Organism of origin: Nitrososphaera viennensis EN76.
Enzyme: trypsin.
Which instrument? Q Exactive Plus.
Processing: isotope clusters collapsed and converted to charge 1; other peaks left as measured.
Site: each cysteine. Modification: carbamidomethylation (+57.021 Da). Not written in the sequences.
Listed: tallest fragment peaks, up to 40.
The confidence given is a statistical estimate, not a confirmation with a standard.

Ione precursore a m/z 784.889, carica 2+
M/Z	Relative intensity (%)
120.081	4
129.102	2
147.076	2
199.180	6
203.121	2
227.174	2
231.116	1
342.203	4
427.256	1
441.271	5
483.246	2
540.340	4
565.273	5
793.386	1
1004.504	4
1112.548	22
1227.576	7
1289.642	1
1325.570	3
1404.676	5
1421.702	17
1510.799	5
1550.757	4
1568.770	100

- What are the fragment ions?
  1568.770: prec, 1112.548: y8, 1227.576: y9, 199.180: a2, 565.273: y4, 1004.504: b8, 120.081: imm F, 342.203: b3, 1325.570: y10-NH3, 227.174: b2, 1289.642: b10, 793.386: y6

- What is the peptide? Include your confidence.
  - LLDDYRLDRENF	confident, 99%

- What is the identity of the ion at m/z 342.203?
  The peak at m/z 342.203 is assigned to b3, which represents the first 3 residues (LLD), charge 1+.